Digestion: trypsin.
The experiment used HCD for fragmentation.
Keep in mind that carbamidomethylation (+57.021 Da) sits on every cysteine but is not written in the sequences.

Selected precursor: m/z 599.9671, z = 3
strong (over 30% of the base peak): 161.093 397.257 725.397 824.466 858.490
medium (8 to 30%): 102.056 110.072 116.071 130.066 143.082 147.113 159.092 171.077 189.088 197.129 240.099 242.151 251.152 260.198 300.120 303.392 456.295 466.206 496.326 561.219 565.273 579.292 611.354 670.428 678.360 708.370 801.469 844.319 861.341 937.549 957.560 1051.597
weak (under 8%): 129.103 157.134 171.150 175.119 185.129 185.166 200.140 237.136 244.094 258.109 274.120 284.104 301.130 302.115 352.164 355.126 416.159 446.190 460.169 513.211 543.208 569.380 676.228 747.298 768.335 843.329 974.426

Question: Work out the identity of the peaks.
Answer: 102.056 E immonium, 110.072 H immonium, 129.103 y1-H2O, 147.113 y1, 159.092 W immonium, 161.093 a2, 171.077 b2-H2O, 189.088 b2, 237.136 VH internal, 240.099 EQ-H2O internal, 244.094 QD internal, 251.152 HL internal, 258.109 EQ internal, 260.198 y2, 274.120 DW-CO internal, 300.120 b3-H2O, 301.130 WN internal, 302.115 DW internal, 352.164 DVH internal, 397.257 y3, 416.159 DWN internal, 446.190 b4, 460.169 SEQD internal, 466.206 NDVH internal, 496.326 y4, 543.208 b5-H2O, 561.219 b5, 611.354 y5, 708.370 y6-NH3, 725.397 y6, 747.298 b6, 824.466 y7, 843.329 b7-H2O, 844.319 b7-NH3, 861.341 b7, 937.549 y8, 974.426 b8, 1051.597 y9

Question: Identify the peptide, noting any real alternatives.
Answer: TSEQDWNLVNDVHLK, very strong

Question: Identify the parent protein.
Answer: Peroxisomal multifunctional enzyme type 2 (Mfe2, Q9VXJ0), residues 114 to 128.

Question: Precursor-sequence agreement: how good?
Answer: The m/z should be 599.9637 in theory, so the error is +5.6 ppm.

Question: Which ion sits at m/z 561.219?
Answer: For m/z 561.219, the assignment is b5: the first 5 residues (TSEQD), charge 1+.